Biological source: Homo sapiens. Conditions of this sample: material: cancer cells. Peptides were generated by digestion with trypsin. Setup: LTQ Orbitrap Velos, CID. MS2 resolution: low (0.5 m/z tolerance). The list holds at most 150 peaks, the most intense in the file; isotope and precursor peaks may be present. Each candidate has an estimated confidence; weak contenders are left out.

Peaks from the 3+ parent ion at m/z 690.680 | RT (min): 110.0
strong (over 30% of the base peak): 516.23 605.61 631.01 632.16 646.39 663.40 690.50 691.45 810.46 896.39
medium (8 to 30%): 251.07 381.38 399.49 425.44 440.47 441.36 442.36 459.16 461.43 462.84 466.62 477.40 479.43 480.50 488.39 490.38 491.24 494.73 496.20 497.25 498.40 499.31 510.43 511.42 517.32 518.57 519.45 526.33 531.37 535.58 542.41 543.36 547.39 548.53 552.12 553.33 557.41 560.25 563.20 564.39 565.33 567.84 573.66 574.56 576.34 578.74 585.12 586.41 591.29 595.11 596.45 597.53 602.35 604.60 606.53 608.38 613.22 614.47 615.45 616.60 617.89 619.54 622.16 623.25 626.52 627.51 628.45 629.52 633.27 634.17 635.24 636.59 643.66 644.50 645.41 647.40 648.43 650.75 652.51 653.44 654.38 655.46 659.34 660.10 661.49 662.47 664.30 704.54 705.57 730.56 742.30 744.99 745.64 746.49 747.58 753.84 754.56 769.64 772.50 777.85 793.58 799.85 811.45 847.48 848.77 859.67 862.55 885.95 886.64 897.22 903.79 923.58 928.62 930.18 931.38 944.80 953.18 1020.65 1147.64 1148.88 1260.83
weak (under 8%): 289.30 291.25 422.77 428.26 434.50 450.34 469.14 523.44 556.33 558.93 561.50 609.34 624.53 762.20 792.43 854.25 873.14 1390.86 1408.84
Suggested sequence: VEGTEPTTAFNLFVGNLNF
Confidence: 90%
Modifications: none
Chemical formula: C95H140N22O30
Calculated mass: 2069.0106 Da
Cleavages seen: 8 of 18
Organism: Homo sapiens
Neutral mass: 2069.018 Da
Termini: one end was not made by the enzyme
Assignments: 564.39 -> y5; 663.40 -> y6; 810.46 -> y7; 923.58 -> y8; 516.23 -> b5; 613.22 -> b6; 1147.64 -> b11; 574.56 -> b11++; 631.01 -> b12++; 704.54 -> b13++; 896.39 -> b17++; 953.18 -> b18++; 646.39 -> y6-NH3; 792.43 -> y7-H2O; 647.40 -> y6-NH3 isotope; 664.30 -> y6 isotope; 811.45 -> y7 isotope